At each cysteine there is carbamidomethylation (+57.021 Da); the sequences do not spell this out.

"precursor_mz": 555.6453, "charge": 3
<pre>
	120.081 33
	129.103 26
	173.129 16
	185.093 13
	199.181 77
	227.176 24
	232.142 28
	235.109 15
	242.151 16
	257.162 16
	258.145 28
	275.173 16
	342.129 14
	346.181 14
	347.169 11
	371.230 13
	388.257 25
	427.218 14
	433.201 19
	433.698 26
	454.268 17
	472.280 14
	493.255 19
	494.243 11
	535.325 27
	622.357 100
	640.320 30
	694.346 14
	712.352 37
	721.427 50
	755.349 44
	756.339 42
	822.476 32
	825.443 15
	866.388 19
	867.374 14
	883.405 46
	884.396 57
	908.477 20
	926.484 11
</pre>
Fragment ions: 275.173 y2 +QK; 388.257 y3 +L; 535.325 y4 +F; 622.357 y5 +S; 721.427 y6 +V; 822.476 y7 +T; 129.103 y1-H2O; 257.162 y2-H2O; 258.145 y2-NH3; 371.230 y3-NH3; 342.129 b3-H2O; 712.352 b6-H2O; 825.443 b7-H2O; 926.484 b8-H2O; 472.280 internal TEIK; 120.081 imm F
ID: ETEIKEITVSFLQK
P(correct): 90%
Other candidates: nothing close
Calculated mass: 1663.9033 Da | Error: +6.5 ppm | Explained intensity: 43% | Protein match: Hyaluronan mediated motility receptor (HMMR, O75330) | Species: Homo sapiens | Observed mass: 1663.914 Da

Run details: Species: Homo sapiens. Digest: trypsin. Spectra were acquired by HCD fragmentation.